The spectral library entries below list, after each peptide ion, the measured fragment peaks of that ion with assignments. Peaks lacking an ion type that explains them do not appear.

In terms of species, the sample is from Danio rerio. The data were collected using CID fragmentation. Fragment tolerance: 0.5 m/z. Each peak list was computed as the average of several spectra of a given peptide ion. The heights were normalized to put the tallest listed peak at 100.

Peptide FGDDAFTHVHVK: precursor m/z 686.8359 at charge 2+
383.20 : 27.4 (y3)
434.20 : 18.0 (y7++)
435.20 : 24.2 (b4)
482.20 : 26.0 (y4)
527.20 : 66.2 (y9++)
564.20 : 63.5 (b10++)
584.80 : 36.2 (y10++)
619.40 : 45.5 (y5)
677.80 : 100.0 (p-H2O++)
720.40 : 59.4 (y6)
721.40 : 28.3 (y6 iso1)
867.40 : 43.3 (y7)
891.40 : 20.9 (b8)
938.60 : 26.3 (y8)
972.40 : 21.7 (b9-H2O)
990.40 : 53.5 (b9)
1127.40 : 53.1 (b10)
1128.40 : 22.3 (b10 iso1)
1226.60 : 27.2 (b11)
Confidence: 99%

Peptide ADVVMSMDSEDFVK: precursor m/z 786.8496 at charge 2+
286.00 : 24.7 (b3)
385.20 : 20.3 (b4)
393.40 : 24.5 (y3)
508.40 : 31.1 (y4)
516.20 : 34.2 (b5)
585.20 : 28.1 (b6-H2O)
603.20 : 20.6 (b6)
637.20 : 19.8 (y5)
644.20 : 19.8 (y11++)
716.40 : 39.2 (b7-H2O)
724.40 : 72.5 (y6)
725.40 : 26.9 (y6 iso1)
734.40 : 31.3 (b7)
777.80 : 44.0 (p-H2O++)
778.80 : 44.9 (p-NH3++)
839.40 : 86.5 (y7)
840.40 : 44.0 (y7 iso1)
970.40 : 66.7 (y8)
1057.40 : 100.0 (y9)
1058.60 : 55.4 (y9 iso1)
1065.40 : 22.0 (b10)
1180.60 : 29.4 (b11)
1188.40 : 86.0 (y10)
1189.60 : 47.7 (y10 iso1)
1287.40 : 20.0 (y11)
1408.60 : 26.6 (b13-H2O)
1409.60 : 22.0 (b13-H2O iso1)
1426.60 : 40.3 (b13)
1427.60 : 28.0 (b13 iso1)
Confidence: 99%

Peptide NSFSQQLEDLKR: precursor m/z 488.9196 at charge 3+
349.20 : 3.9 (b3)
468.00 : 3.0 (b8++)
483.20 : 100.0 (p-H2O+++)
515.20 : 2.0 (y8++)
558.80 : 33.8 (y9++)
632.40 : 49.7 (y10++)
675.80 : 4.1 (y11++)
Confidence: 99%

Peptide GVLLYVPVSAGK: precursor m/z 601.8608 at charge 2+
270.20 : 18.0 (b3)
362.20 : 9.5 (y4)
383.40 : 30.4 (b4)
384.40 : 9.0 (b4 iso1)
518.40 : 12.1 (a5)
523.80 : 14.9 (y10++)
546.40 : 44.3 (b5)
547.40 : 13.2 (b5 iso1)
558.40 : 52.0 (y6)
559.40 : 14.2 (y6 iso1)
573.60 : 7.2 (y11++)
645.40 : 28.9 (b6)
646.40 : 13.8 (b6 iso1)
657.40 : 69.3 (y7)
658.40 : 18.6 (y7 iso1)
820.60 : 100.0 (y8)
821.40 : 40.6 (y8 iso1)
841.60 : 6.1 (b8)
933.60 : 20.8 (y9)
934.60 : 15.6 (y9 iso1)
Confidence: 99%

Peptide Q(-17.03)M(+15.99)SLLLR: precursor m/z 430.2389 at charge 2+
175.00 : 23.0 (y1)
259.00 : 8.7 (b2)
288.20 : 100.0 (y2)
328.20 : 3.4 (b3-H2O)
346.20 : 11.9 (b3)
401.40 : 69.0 (y3)
402.40 : 17.7 (y3 iso1)
422.20 : 39.6 (p-NH3++)
441.20 : 26.0 (b4-H2O)
459.20 : 47.9 (b4)
460.20 : 19.2 (b4 iso1)
572.40 : 69.6 (b5)
601.40 : 7.4 (y5)
685.40 : 38.6 (b6)
686.40 : 12.1 (b6 iso1)
Confidence: 95%

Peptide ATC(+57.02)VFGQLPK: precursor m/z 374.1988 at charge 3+
120.00 : 27.6 (imm(F))
244.00 : 20.9 (y2)
271.60 : 16.6 (y5++)
290.20 : 9.9 (b5++)
315.20 : 8.2 (b3-H2O)
318.60 : 13.7 (b6++)
333.00 : 6.5 (b3)
345.20 : 43.8 (y6++)
357.20 : 40.6 (y3)
358.20 : 5.5 (y3 iso1)
368.60 : 9.6 (p-H2O+++)
414.20 : 10.7 (b4-H2O)
432.20 : 70.7 (b4)
433.20 : 14.5 (b4 iso1)
439.20 : 6.4 (b8++)
485.40 : 14.2 (y4)
525.40 : 10.3 (y9++)
542.40 : 100.0 (y5)
543.40 : 36.0 (y5 iso1)
579.20 : 8.7 (b5)
689.40 : 8.6 (y6)
764.40 : 9.7 (b7)
Confidence: 99%